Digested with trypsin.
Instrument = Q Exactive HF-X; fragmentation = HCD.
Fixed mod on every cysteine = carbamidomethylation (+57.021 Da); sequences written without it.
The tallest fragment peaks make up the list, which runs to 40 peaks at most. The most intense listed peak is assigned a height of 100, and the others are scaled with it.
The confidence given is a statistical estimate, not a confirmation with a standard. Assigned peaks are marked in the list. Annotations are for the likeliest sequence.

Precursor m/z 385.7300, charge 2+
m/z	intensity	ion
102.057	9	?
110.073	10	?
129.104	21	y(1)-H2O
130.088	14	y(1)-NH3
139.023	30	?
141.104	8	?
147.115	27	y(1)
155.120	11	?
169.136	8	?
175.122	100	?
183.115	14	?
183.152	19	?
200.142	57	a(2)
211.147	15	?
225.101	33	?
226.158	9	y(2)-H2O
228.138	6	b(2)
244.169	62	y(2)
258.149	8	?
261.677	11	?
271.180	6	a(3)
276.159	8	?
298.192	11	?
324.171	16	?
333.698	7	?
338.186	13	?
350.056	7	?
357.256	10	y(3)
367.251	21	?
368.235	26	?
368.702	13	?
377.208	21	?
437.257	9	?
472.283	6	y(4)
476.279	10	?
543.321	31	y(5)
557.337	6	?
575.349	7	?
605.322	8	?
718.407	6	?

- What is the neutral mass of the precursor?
  That works out to 769.445 Da: (m/z − 1.00728) × 2.

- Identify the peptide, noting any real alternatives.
  NIADIPK 0.99
Apparently also in the isolation window: VSHLIEVTEK/3 at m/z 385.56, with y(2) 276.159, b(3) 324.171, y(3) 377.208, b(4) 437.257, y(4) 476.279, y(5) 605.322, y(6) 718.407